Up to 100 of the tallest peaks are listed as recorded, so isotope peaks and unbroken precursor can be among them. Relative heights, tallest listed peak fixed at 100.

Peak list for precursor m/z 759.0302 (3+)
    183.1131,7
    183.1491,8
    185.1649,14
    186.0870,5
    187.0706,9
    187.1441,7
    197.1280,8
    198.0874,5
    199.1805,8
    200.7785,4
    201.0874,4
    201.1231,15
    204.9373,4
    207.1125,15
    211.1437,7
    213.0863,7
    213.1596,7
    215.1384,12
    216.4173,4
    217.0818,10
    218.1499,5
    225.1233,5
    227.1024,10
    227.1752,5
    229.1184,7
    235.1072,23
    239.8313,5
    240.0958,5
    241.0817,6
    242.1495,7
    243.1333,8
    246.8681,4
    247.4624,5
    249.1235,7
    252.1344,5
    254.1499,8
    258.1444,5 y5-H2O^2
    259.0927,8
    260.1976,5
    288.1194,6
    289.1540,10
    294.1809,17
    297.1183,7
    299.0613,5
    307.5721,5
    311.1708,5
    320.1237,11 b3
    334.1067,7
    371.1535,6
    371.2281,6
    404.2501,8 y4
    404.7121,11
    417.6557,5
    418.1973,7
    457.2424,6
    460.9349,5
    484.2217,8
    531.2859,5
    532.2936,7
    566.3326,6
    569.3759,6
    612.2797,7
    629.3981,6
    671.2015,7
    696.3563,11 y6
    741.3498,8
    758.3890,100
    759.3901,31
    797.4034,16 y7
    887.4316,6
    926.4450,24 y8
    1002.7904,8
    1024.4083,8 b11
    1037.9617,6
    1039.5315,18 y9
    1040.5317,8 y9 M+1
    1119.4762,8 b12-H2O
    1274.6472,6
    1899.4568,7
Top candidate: DGFVM[+15.9949]GEGAGSLVIETYESAVK (0.90)
Chemical formula: C99H155N23O36S
Calculated monoisotopic mass: 2274.0726 Da
Precursor error: -1.7 ppm
Bonds covered: 7 of 21
Taxon: Chlorobaculum tepidum
Residues whose order the peaks leave open: D1-F3, V4-S11, L12-V13, Y17-E18, S19-K22

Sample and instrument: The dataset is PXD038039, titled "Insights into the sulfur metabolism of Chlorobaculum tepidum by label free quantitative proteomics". The sample material stems from Chlorobaculum tepidum TLS. Recorded for this sample: material: whole cell lysate; time: 20 hours post incubation. The proteins were cleaved with trypsin. Frag. method: HCD.